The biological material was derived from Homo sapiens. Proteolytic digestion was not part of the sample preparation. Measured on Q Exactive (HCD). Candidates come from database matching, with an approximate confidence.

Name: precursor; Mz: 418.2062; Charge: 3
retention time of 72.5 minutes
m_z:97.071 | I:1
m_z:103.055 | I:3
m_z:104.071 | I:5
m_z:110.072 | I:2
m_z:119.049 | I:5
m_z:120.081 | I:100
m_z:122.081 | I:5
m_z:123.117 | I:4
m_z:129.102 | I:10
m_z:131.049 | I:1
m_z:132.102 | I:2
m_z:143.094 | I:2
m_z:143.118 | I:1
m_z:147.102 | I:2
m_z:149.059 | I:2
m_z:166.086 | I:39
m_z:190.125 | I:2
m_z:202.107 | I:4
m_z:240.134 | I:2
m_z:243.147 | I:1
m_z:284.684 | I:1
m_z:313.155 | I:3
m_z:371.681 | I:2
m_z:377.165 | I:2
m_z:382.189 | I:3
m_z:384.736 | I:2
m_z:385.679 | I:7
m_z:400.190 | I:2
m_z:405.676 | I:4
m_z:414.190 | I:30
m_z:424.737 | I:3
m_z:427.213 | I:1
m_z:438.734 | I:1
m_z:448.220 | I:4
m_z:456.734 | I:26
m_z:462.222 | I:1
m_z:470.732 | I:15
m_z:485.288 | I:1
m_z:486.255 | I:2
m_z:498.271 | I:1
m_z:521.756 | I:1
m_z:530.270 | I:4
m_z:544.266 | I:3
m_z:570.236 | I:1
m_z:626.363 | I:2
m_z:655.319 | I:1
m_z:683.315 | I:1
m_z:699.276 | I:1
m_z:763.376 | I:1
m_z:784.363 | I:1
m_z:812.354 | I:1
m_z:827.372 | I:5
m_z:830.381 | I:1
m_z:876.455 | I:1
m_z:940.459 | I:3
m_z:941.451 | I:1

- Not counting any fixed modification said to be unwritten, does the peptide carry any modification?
  Yes. Modification entry: oxidation on M5.

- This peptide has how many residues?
  Number of residues: 10.

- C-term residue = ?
  That is phenylalanine (F).

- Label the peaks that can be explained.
  166.086,y1
313.155,y2
486.255,b4
385.679,b6²⁺
827.372,b7
414.190,b7²⁺
940.459,b8
470.732,b8²⁺
544.266,b9²⁺
240.134,b2-H2O
377.165,b6-NH3²⁺
763.376,b7-CH4SO
405.676,b7-NH3²⁺
876.455,b8-CH4SO
462.222,b8-NH3²⁺
110.072,H immonium
120.081,F immonium

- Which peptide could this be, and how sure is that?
  #1 KELDM[+15.9949]HGIFF (confidence 99%)

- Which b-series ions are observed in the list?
  b4, b6, b7, b8 and b9.

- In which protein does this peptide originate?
  Toll-like receptor 9 (TLR9, Q9NR96), residues 367 to 376.